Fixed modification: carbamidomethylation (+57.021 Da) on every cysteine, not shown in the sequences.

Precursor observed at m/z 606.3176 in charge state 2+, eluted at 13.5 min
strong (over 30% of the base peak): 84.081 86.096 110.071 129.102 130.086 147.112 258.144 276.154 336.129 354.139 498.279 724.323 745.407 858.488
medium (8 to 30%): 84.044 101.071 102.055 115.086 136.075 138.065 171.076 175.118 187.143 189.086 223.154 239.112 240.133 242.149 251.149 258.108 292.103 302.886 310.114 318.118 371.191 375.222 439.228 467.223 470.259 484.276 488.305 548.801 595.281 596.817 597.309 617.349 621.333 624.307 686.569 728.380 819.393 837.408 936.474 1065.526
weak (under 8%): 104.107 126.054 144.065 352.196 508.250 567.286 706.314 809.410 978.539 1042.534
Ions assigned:
m/z 147.112: y1
m/z 276.154: y2
m/z 375.222: y3
m/z 488.305: y4
m/z 617.349: y5
m/z 745.407: y6
m/z 858.488: y7
m/z 498.279: y8^2+
m/z 548.801: y9^2+
m/z 354.139: b3
m/z 467.223: b4
m/z 595.281: b5
m/z 724.323: b6
m/z 837.408: b7
m/z 936.474: b8
m/z 1065.526: b9
m/z 129.102: y1-H2O
m/z 130.086: y1-NH3
m/z 258.144: y2-H2O
m/z 728.380: y6-NH3
m/z 336.129: b3-H2O
m/z 706.314: b6-H2O
m/z 819.393: b7-H2O
m/z 189.086: a2
m/z 439.228: a4
m/z 567.286: a5
m/z 809.410: a7
m/z 597.309: precursor-H2O^2+
m/z 223.154: internal HI-CO
m/z 239.112: internal TH
m/z 242.149: internal IQ
m/z 251.149: internal HI
m/z 258.108: internal QE
m/z 352.196: internal THI
m/z 371.191: internal IQE
m/z 470.259: internal QEIV
m/z 484.276: internal IQEI
m/z 508.250: internal HIQE
m/z 84.044: imm E-H2O
m/z 84.081: imm K-NH3
m/z 86.096: imm L/I
m/z 101.071: imm Q
m/z 102.055: imm E
m/z 110.071: imm H
Suggested sequence: DTHIQEIVEK (firm, 99%)
Chemical formula: C52H86N14O19 | Calculated mass: 1210.6194 Da | Explained intensity: 84% | Bond coverage: 9 of 9 | Protein's organism: Mus musculus | Precursor neutral mass: 1210.621 Da | Residues whose order the peaks leave open: none

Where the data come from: Species: Mus musculus. The sample: genotype: wild type; treatment: anti-DBT antibody pull-down. For digestion, trypsin was used. Instrument = Q Exactive; fragmentation = HCD.